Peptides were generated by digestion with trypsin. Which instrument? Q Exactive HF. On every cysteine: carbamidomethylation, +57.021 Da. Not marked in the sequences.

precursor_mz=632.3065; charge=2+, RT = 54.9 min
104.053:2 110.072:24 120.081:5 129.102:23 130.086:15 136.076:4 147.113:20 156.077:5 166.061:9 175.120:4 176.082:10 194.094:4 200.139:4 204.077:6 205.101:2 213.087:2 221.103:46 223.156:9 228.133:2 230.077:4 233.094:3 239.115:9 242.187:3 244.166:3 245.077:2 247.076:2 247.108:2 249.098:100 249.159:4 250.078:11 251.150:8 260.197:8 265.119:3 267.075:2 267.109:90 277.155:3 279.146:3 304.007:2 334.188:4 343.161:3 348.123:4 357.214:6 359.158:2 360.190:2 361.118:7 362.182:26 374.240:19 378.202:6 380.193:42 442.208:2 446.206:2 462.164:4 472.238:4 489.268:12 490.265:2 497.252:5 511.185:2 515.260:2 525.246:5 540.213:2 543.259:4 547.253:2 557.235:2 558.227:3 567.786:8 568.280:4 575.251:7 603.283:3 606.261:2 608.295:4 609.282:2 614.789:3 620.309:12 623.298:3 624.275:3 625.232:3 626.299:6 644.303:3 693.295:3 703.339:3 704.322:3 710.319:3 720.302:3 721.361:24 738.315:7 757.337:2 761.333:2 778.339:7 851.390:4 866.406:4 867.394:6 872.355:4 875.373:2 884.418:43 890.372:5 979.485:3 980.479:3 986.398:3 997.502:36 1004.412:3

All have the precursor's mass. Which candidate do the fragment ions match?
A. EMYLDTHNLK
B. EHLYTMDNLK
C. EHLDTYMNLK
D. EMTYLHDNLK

Answer: B
Matched b and y ions: 6 for A, 15 for B, 10 for C and 7 for D.

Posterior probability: 0.99
Annotation: 104.053 is imm M, 110.072 is imm H, 129.102 is y1-H2O, 130.086 is y1-NH3, 136.076 is imm Y, 147.113 is y1, 200.139 is NL-CO internal, 205.101 is TM-CO internal, 223.156 is HL-CO internal, 228.133 is NL internal, 230.077 is DN internal, 233.094 is TM internal, 239.115 is a2, 242.187 is y2-H2O, 247.076 is MD internal, 247.108 is YT-H2O internal, 249.098 is b2-H2O, 249.159 is LY-CO internal, 251.150 is HL internal, 260.197 is y2, 265.119 is YT internal, 267.109 is b2, 277.155 is LY internal, 343.161 is DNL internal, 348.123 is TMD internal, 357.214 is y3-NH3, 360.190 is LYT-H2O internal, 361.118 is MDN internal, 362.182 is b3-H2O, 374.240 is y3, 378.202 is LYT internal, 380.193 is b3, 462.164 is TMDN internal, 472.238 is y4-NH3, 489.268 is y4, 511.185 is YTMD internal, 515.260 is a4, 525.246 is b4-H2O, 543.259 is b4, 567.786 is y9++, 603.283 is y5-NH3, 620.309 is y5, 623.298 is precursor-H2O++, 626.299 is b5-H2O, 644.303 is b5, 703.339 is y6-H2O, 704.322 is y6-NH3, 721.361 is y6, 757.337 is b6-H2O, 866.406 is y7-H2O, 867.394 is y7-NH3, 872.355 is b7-H2O, 884.418 is y7, 890.372 is b7, 979.485 is y8-H2O, 980.479 is y8-NH3, 986.398 is b8-H2O, 997.502 is y8, 1004.412 is b8